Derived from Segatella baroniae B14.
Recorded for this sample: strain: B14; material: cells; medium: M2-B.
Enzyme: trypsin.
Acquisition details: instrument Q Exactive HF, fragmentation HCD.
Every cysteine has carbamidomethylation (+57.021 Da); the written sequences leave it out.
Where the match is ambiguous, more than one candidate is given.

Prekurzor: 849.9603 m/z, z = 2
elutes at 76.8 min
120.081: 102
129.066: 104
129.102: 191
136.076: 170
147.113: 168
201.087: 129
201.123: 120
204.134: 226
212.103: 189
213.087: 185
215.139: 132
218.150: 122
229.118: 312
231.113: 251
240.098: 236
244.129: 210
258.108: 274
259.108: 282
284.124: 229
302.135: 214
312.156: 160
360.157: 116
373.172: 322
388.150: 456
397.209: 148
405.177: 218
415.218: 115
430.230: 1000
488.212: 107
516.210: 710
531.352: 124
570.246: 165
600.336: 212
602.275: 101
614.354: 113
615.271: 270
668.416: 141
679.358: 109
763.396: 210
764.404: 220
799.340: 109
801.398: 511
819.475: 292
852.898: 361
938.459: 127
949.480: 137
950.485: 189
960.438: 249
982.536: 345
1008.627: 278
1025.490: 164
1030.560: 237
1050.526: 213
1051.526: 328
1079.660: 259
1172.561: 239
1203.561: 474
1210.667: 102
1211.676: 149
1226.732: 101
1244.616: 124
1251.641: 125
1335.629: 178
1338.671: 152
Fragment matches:
147.113  y1 +K
531.352  y5
668.416  y6 +H
1008.627  y10
1079.660  y11 +A
1226.732  y12 +F
1338.671  b15
763.396  y16-NH3²⁺
129.102  a2
120.081  immonium F
Peptide call: VGGGDSFAGGLIHGLLTK
Certainty: 0.90
Mods: none
Monoisotopic mass: 1697.9101 Da
Matched intensity: 12%
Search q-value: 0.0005
Taxon: Segatella baroniae
Further peaks fit a co-eluting peptide: IDMSSITWYGLPEGK/2 at m/z 848.91, with y2 204.134, b2 229.118, b3 360.157, y4 430.230, y6 600.336, y8 949.480, y9 1050.526